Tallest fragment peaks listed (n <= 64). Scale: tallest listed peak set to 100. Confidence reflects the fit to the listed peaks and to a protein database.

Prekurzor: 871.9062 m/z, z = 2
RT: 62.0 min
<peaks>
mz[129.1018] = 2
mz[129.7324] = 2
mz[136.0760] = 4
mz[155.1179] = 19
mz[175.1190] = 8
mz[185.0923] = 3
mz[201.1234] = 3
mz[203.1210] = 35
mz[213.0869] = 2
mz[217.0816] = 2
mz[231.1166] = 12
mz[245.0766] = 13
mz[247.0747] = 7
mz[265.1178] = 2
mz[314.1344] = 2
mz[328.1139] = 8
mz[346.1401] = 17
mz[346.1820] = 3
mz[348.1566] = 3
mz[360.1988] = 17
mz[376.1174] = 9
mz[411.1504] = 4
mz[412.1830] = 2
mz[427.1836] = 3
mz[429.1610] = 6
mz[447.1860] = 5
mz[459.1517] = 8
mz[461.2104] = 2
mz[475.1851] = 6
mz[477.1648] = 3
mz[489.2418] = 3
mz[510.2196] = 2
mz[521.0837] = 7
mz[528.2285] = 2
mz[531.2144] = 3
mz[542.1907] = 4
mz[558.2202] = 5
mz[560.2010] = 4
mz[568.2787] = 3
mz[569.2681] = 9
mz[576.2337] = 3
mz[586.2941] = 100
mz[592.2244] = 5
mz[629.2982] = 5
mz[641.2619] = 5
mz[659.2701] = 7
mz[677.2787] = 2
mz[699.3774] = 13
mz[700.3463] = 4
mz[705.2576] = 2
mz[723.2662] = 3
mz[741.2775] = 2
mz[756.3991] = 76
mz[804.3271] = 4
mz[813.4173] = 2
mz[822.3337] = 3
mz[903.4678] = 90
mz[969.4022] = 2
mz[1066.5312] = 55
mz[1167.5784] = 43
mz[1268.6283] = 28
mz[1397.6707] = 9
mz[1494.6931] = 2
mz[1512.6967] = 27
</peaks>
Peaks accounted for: 136.0760 = Imm-Y | 175.1190 = y1 | 203.1210 = a2 | 217.0816 = internal-DE-CO | 231.1166 = b2 | 245.0766 = internal-DE | 247.0747 = internal-MD | 265.1178 = internal-TY | 346.1401 = b3 | 360.1988 = y3 | 376.1174 = internal-MDE | 412.1830 = internal-TYF | 475.1851 = b4 | 477.1648 = internal-MDET | 489.2418 = y4 | 558.2202 = b5-H2O | 568.2787 = y5-H2O | 569.2681 = y5-NH3 | 576.2337 = b5 | 586.2941 = y5 | 659.2701 = b6-H2O | 677.2787 = b6 | 699.3774 = y6 | 756.3991 = y7 | 822.3337 = b7-H2O | 903.4678 = y8 | 969.4022 = b8-H2O | 1066.5312 = y9 | 1167.5784 = y10 | 1268.6283 = y11 | 1397.6707 = y12 | 1494.6931 = y13-H2O | 1512.6967 = y13
Peptide: VMDETTYFGLPEGQR
Assignment confidence: almost certain, 99%
PTMs: none | Elemental formula: C76H115N19O26S | Calculated mass: 1741.7981 Da | Mass error: -0.2 ppm | Intensity explained: 83% | Bond coverage: 12 of 14 | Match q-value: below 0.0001 | Protein: Enoyl-CoA hydratase/isomerase (Pden_2560, A1B553) | Protein's organism: Paracoccus denitrificans | Measured neutral mass: 1741.798 Da

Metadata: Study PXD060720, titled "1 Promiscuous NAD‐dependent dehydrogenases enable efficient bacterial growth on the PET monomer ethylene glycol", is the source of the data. The sample was taken from Paracoccus denitrificans SD1. Cell pellets lysed in detergent with heat and sonication, reduced (TCEP), alkylated (iodoacetamide), SP3 cleanup and tryptic digest, C18 desalting; nanoLC C18 reversed-phase, Orbitrap, data-independent acquisition. The sample: material: cells. Protease: trypsin. Which instrument and fragmentation? Orbitrap Exploris 480 and HCD.